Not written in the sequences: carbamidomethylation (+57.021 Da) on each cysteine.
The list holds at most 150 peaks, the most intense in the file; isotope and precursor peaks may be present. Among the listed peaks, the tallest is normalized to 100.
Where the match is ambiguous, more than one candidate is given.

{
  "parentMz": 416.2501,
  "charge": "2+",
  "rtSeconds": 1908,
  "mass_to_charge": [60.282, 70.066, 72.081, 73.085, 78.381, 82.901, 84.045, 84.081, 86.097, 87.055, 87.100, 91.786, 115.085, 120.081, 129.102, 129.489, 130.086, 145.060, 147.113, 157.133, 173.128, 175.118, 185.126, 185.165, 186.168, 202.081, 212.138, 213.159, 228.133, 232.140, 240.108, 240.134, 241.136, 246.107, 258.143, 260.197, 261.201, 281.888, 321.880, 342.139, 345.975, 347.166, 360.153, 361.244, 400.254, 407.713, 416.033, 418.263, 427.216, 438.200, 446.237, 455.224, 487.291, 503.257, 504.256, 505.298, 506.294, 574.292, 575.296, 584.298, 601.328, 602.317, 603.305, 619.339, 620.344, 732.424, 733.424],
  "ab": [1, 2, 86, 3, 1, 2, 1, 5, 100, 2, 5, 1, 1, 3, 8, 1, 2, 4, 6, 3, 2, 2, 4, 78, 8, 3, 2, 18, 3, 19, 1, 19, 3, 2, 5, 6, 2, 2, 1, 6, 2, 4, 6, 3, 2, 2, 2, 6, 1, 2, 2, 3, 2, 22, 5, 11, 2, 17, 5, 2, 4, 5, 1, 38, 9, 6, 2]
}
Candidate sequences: {"VLNSGTLK": 0.99}
Modifications: none
Bond coverage: 7 of 7
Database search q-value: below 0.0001
Species: Bacillus atrophaeus
Order not shown by the fragments: none
Ion assignments: y1 (147.113) | y2 (260.197) | y3 (361.244) | y4 (418.263) | y5 (505.298) | y6 (619.339) | y7 (732.424) | b2 (213.159) | y1-H2O (129.102) | y1-NH3 (130.086) | y4-H2O (400.254) | y5-H2O (487.291) | y6-H2O (601.328) | y6-NH3 (602.317) | a2 (185.165) | internal NS (202.081) | internal LN (228.133) | internal SGT (246.107) | internal NSGT (360.153) | imm V (72.081) | imm K-NH3 (84.081) | imm L/I (86.097) | imm N (87.055) | imm V isotope (73.085) | imm L/I isotope (87.100) | a2 isotope (186.168) | y2 isotope (261.201) | y6 isotope (620.344) | y7 isotope (733.424)
Another precursor seems to contribute: GSLAGVDGR (2+, m/z 416.22): b2 (145.060) | y1 (175.118) | y2 (232.140) | b3 (258.143) | y3 (347.166) | y4 (446.237) | y5 (503.257) | y6 (574.292)

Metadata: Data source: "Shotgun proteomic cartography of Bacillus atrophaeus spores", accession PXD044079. The biological source of the sample is Bacillus atrophaeus ATCC 9372. Enzyme: trypsin. Instrument used: Q Exactive HF.